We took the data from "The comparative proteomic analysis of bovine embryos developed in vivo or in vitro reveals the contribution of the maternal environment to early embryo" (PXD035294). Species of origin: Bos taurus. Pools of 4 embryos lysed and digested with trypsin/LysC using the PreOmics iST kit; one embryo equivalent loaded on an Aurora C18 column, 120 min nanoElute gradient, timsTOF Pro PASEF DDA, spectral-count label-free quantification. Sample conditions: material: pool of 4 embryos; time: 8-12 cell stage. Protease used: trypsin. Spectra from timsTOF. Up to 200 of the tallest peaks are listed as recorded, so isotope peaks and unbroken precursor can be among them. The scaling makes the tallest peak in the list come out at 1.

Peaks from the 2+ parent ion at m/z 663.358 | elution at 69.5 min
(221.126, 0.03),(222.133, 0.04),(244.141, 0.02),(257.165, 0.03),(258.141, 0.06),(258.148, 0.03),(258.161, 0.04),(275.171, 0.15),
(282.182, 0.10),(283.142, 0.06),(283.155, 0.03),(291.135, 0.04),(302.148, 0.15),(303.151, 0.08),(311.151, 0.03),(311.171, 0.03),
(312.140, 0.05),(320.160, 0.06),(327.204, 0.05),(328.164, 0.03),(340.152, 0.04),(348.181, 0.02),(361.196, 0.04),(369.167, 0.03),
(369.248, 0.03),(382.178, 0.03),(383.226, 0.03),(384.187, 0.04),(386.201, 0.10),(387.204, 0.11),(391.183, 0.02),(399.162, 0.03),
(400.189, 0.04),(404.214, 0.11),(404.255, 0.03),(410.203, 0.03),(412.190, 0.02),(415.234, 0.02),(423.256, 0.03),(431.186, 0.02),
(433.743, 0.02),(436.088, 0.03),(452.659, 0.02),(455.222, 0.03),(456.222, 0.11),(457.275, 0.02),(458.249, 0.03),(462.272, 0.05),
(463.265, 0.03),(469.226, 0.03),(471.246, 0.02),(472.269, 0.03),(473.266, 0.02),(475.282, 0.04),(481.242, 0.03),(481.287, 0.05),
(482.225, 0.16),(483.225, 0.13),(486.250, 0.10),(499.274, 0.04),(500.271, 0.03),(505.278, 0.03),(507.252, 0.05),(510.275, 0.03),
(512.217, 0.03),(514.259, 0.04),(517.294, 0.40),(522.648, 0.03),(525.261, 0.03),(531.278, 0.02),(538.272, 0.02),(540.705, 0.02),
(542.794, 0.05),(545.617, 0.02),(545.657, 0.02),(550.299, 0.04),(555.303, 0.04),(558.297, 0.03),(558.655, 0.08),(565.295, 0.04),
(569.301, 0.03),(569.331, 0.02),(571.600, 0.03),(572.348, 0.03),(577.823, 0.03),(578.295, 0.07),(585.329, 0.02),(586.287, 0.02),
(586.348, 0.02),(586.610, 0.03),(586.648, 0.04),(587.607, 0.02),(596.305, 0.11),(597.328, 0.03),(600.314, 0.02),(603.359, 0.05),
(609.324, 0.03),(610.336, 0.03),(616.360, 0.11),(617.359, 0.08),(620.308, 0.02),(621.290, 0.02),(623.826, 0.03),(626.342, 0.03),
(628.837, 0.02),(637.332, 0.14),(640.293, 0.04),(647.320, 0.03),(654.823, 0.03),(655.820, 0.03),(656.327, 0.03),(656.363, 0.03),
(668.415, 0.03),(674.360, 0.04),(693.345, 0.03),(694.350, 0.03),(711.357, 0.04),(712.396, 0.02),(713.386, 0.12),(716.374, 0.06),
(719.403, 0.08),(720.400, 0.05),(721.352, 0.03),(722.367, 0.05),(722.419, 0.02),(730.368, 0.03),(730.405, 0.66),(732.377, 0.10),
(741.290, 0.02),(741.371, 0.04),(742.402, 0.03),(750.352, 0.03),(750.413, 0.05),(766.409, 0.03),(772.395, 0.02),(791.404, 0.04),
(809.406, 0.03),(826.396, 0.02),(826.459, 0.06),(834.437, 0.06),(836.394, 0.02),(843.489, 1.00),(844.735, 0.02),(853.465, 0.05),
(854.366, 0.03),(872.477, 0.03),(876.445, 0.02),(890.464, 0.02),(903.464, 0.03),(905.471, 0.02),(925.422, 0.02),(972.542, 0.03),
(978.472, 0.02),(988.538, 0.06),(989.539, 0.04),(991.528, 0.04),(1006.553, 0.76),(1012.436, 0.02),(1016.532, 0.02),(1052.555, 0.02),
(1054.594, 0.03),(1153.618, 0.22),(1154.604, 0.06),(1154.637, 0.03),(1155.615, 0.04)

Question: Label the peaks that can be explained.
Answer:
275.171,y2+ +QK
404.214,y3+ +E
517.294,y4+ +L
616.360,y5+ +V
730.405,y6+ +N
843.489,y7+ +L
1006.553,y8+ +Y
1153.618,y9+ +F
320.160,b3+ +ATF
596.305,b5+ +YL
809.406,b7+ +NV
258.148,y2-NH3+
386.201,y3-H2O+
500.271,y4-NH3+
712.396,y6-H2O+
713.386,y6-NH3+
826.459,y7-NH3+
988.538,y8-H2O+
302.148,b3-H2O+
578.295,b5-H2O+
791.404,b7-H2O+
905.471,b8-NH3+
327.204,int. LNV
617.359,y5+ M+1
989.539,y8-H2O+ M+1

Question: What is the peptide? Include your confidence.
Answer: ATFYLNVLEQK
ID confidence: near certain, 99%
Close rivals: none found

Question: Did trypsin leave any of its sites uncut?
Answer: The peptide contains none.

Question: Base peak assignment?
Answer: At m/z 843.489 the ion is y7+, which denotes the last 7 residues (LNVLEQK), charge 1+.